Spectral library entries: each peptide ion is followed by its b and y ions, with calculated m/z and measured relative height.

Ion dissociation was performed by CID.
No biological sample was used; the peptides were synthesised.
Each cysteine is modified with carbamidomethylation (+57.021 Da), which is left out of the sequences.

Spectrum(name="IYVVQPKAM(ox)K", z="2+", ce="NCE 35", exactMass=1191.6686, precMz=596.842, mz=[277.155,294.148,359.699,365.185,376.223,409.234,450.271,458.768,475.292,493.280,523.789,540.299,590.333,603.350,700.403,718.392,817.460,899.535,916.528,1046.570], RelativeIntensity=[67,5,5,9,60,7,7,100,19,5,16,37,77,7,14,28,60,7,56,9], annotation=["b2","y2","y6 2+","y3","b3","y7 2+","b8 2+","y8 2+","b4","y4","b9 2+","y9 2+","y5","b5","b6","y6","y7","b8","y8","b9"])

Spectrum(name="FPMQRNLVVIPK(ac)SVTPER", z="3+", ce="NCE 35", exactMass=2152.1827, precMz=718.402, mz=[301.169,344.685,401.214,429.738,444.231,478.264,493.766,502.262,504.228,534.806,543.300,584.340,599.842,601.330,633.874,648.368,660.329,688.362,690.417,733.421,776.937,825.489,826.471,858.468,876.995,887.456,889.518,925.521,955.038,955.521,986.524,990.043,1003.564,1068.605,1085.592,1167.673,1198.677], RelativeIntensity=[2,4,9,1,1,75,14,7,2,27,41,18,60,9,2,4,3,10,12,3,4,2,6,5,13,2,1,2,7,100,7,2,4,10,15,9,29], annotation=["y5 2+","y6 2+","y3","y7 2+","b7 2+","y8 2+","b8 2+","y4","b4","y9 2+","b9 2+","y10 2+","b10 2+","y5","y11 2+","b11 2+","b5","y6","y12 2+","b12 2+","b13 2+","y14 2+","b14 2+","y7","b15 2+","b7","y15 2+","b16 2+","y16 2+","y8","b8","b17 2+","y17 2+","y9","b9","y10","b10"])

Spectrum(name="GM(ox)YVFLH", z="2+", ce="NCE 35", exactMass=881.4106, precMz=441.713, mz=[156.077,205.064,269.161,339.684,368.127,413.202,416.229,467.196,515.298,614.264,678.361,727.348], RelativeIntensity=[5,34,5,7,32,13,43,16,38,3,100,3], annotation=["y1","b2","y2","y5 2+","b3","y6 2+","y3","b4","y4","b5","y5","b6"])

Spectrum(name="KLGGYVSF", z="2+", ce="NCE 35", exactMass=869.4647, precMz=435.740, mz=[166.086,242.186,253.118,299.208,352.187,353.200,356.229,515.250,519.293,572.271,618.361,629.293,705.393], RelativeIntensity=[49,5,75,2,14,11,4,2,22,2,100,9,92], annotation=["y1","b2","y2","b3","y3","b7 2+","b4","y4","b5","y5","b6","y6","b7"])

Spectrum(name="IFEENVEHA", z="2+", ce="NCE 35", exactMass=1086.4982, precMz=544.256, mz=[227.114,261.160,356.156,390.202,414.180,455.225,487.714,499.733,519.245,569.268,633.288,698.310,732.356,827.353,861.399,974.421], RelativeIntensity=[3,35,16,9,2,20,10,23,7,12,3,23,5,100,3,12], annotation=["y2","b2","y3","b3","y7 2+","y4","y8 2+","b8 2+","b4","y5","b5","y6","b6","y7","b7","y8"])

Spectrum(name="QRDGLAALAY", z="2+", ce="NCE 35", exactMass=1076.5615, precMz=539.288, mz=[182.081,253.118,285.167,356.690,366.202,413.233,437.239,448.751,508.277,570.299,641.337,712.374,825.458,896.495], RelativeIntensity=[13,26,1,5,6,52,4,100,3,4,8,23,53,19], annotation=["y1","y2","b2","b7 2+","y3","b8 2+","y4","b9 2+","y5","b5","b6","b7","b8","b9"])

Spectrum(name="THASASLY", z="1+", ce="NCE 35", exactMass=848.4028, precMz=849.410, mz=[310.151,397.183,468.220,555.252,611.304,668.336,748.362], RelativeIntensity=[10,5,15,21,7,100,3], annotation=["b3","b4","b5","b6","y6","b7","y7"])